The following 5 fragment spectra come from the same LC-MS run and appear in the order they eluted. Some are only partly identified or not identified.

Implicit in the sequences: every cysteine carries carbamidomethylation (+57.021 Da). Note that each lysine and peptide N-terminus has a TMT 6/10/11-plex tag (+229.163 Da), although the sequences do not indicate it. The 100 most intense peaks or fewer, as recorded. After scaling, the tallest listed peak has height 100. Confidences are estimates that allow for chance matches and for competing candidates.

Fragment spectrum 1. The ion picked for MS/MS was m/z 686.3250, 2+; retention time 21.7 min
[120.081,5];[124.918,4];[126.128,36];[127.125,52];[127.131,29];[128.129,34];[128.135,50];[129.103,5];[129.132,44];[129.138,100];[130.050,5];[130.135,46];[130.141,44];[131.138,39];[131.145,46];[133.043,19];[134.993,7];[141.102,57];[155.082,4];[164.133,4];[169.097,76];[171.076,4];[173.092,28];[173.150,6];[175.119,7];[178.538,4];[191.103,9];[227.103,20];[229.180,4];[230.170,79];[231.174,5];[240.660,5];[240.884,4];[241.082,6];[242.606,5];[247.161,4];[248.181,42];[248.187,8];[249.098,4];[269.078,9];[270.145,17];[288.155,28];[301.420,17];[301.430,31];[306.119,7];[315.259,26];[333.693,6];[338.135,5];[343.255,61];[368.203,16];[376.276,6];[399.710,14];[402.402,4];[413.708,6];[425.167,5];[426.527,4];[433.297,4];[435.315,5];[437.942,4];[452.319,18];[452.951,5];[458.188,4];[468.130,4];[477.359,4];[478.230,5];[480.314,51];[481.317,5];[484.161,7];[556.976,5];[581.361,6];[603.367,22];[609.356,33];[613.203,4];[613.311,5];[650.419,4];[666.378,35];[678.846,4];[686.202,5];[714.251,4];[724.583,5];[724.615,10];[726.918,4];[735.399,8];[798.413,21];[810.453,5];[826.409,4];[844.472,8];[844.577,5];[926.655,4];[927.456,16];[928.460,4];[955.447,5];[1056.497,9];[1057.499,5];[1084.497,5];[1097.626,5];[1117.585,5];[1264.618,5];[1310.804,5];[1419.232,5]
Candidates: {"IHEGCEEPAT": "99%"}
Fragment ions: reporter ion (126.128), reporter ion (127.125), reporter ion (127.131), reporter ion (128.129), reporter ion (128.135), reporter ion (129.132), reporter ion (129.138), reporter ion (130.135), reporter ion (130.141), reporter ion (131.138), reporter ion (131.145), imm(C(cam)) (133.043), y2-H2O (173.092), y2 (191.103), intact tag (230.170), intact tag M+1 (231.174), y3-H2O (270.145), y3 (288.155), a1 (315.259), b1 (343.255), b5^2 (413.708), a2 (452.319), b6^2 (478.230), b2 (480.314), b2 M+1 (481.317), int(HEGC) (484.161), a3 (581.361), b3 (609.356), b4 (666.378), a5 (798.413), b5 (826.409), a6 (927.456), a6 M+1 (928.460), b6 (955.447), a7 (1056.497), a7 M+1 (1057.499), b7 (1084.497)

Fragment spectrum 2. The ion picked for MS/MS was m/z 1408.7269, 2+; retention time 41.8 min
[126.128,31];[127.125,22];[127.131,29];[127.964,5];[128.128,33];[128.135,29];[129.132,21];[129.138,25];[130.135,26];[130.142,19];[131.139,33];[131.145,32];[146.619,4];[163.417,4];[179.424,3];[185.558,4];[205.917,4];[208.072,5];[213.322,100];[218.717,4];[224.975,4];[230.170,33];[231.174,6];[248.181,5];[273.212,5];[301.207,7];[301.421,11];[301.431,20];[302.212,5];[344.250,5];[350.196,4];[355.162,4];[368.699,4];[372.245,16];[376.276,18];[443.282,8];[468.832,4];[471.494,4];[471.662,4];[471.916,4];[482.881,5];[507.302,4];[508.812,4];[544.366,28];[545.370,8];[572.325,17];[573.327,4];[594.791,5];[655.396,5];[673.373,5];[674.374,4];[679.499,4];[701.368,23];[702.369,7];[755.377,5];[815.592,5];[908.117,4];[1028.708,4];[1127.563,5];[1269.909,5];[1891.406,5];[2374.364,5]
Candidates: {"AAAEEPQEAAAASDGTAESGVQPAK with an M+2 precursor": "90%"}
Fragment ions: reporter ion (126.128), reporter ion (127.125), reporter ion (127.131), reporter ion (128.128), reporter ion (128.135), reporter ion (129.132), reporter ion (129.138), reporter ion (130.135), reporter ion (130.142), reporter ion (131.139), reporter ion (131.145), intact tag (230.170), intact tag M+1 (231.174), a1 (273.212), b1 (301.207), a2 (344.250), int(EPQ) (355.162), b2 (372.245), y1 (376.276), b3 (443.282), y3 (544.366), y3 M+1 (545.370), b4 (572.325), b4 M+1 (573.327), y4-NH3 (655.396), a5 (673.373), a5 M+1 (674.374), b5 (701.368), b5 M+1 (702.369)

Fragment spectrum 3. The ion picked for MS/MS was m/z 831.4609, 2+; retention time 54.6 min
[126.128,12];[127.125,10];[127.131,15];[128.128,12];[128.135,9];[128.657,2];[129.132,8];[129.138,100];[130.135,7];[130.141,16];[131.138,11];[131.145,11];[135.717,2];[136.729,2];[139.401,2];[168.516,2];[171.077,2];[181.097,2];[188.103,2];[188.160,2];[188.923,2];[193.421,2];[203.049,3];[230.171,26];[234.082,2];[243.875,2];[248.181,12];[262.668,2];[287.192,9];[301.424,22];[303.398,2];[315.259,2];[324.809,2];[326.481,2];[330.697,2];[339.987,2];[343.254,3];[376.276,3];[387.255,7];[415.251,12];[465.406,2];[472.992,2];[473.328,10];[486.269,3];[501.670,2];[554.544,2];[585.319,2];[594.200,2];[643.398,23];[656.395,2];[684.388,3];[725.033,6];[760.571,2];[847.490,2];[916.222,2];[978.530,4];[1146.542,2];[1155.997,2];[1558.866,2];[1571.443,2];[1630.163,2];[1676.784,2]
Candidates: {"GQP[Oxidation]GVMGFP[Oxidation]GPK": "75%"}
Fragment ions: reporter ion (126.128), reporter ion (127.125), reporter ion (127.131), reporter ion (128.128), reporter ion (128.135), reporter ion (129.132), reporter ion (129.138), reporter ion (130.135), reporter ion (130.141), reporter ion (131.138), reporter ion (131.145), intact tag (230.171), b1 (287.192), y1 (376.276), a2 (387.255), b2 (415.251), y2 (473.328), b4 (585.319), y4 (643.398), a5 (656.395), b5 (684.388), y6 (847.490), y7 (978.530)

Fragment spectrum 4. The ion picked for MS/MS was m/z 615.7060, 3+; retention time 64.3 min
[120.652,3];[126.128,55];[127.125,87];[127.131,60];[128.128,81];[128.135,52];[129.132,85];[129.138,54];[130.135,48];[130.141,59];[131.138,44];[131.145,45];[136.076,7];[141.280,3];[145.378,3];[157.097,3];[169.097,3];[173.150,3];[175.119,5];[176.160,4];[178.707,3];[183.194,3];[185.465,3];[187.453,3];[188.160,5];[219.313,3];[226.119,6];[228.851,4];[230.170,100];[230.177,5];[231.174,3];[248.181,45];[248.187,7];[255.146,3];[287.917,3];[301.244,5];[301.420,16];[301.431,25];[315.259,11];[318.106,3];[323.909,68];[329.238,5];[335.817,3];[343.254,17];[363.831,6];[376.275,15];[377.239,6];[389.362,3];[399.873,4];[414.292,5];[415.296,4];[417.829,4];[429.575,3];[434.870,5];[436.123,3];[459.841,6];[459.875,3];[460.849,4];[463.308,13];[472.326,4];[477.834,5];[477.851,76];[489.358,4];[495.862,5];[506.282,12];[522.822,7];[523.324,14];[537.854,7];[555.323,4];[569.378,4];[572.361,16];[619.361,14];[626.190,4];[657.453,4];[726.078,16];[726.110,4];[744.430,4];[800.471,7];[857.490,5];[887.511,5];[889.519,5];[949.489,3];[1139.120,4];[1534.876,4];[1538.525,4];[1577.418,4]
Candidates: {"LATGLDGVRIENK with an M+1 precursor": "80%"}
Fragment ions: reporter ion (126.128), reporter ion (127.125), reporter ion (127.131), reporter ion (128.128), reporter ion (128.135), reporter ion (129.132), reporter ion (129.138), reporter ion (130.135), reporter ion (130.141), reporter ion (131.138), reporter ion (131.145), intact tag (230.170), intact tag M+1 (231.174), a1 (315.259), b1 (343.254), y1 (376.275), b2 (414.292), y7^2 (522.822), y7^2 M+1 (523.324), b4 (572.361), y3 (619.361), b6 (800.471), b7 (857.490)

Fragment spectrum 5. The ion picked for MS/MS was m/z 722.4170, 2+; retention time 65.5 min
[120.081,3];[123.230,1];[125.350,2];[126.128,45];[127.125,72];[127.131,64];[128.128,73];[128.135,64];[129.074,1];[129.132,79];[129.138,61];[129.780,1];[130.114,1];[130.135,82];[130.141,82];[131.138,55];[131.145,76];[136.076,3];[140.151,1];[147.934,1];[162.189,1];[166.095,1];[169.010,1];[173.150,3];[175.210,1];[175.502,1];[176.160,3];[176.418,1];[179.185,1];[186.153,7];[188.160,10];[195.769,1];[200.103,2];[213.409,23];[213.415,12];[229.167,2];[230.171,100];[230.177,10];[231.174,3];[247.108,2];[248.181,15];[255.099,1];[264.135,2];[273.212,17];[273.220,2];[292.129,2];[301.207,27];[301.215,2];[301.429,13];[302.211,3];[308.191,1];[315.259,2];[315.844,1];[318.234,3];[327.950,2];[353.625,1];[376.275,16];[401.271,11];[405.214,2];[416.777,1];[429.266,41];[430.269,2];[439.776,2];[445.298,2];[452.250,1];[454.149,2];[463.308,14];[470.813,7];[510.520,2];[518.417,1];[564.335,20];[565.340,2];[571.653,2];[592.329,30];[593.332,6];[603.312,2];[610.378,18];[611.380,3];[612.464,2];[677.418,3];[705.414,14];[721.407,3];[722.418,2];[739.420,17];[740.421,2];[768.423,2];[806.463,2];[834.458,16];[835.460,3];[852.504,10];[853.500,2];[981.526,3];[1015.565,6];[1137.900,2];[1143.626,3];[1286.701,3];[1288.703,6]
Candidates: {"AQYIEFSK": "99%"}
Fragment ions: imm(F) (120.081), reporter ion (126.128), reporter ion (127.125), reporter ion (127.131), reporter ion (128.128), reporter ion (128.135), reporter ion (129.132), reporter ion (129.138), reporter ion (130.135), reporter ion (130.141), reporter ion (131.138), reporter ion (131.145), imm(Y) (136.076), intact tag (230.171), intact tag M+1 (231.174), int(QY-CO) (264.135), a1 (273.212), int(QY) (292.129), b1 (301.207), b1 M+1 (302.211), y1 (376.275), a2 (401.271), int(QYI) (405.214), b2 (429.266), b2 M+1 (430.269), y2-H2O (445.298), y2 (463.308), a3 (564.335), a3 M+1 (565.340), b3 (592.329), b3 M+1 (593.332), y3 (610.378), y3 M+1 (611.380), a4 (677.418), b4 (705.414), y4-H2O (721.407), parent^2 (722.418), y4 (739.420), y4 M+1 (740.421), a5 (806.463), b5 (834.458), b5 M+1 (835.460), y5 (852.504), y5 M+1 (853.500), b6 (981.526), y6 (1015.565), y7 (1143.626)

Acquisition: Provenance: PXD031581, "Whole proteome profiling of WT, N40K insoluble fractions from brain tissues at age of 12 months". Derived from Mus musculus. Conditions of this sample: run type: fraction series; material: hippocampus; time: 12 months of age; extract: RIPA-insoluble fraction (8 M urea, 2% SDS); tmt mix: wild type and N40K transgenic; fraction: 15. Digestion protease: trypsin. Mass spectrometer: Q Exactive HF. Fragmentation method: HCD.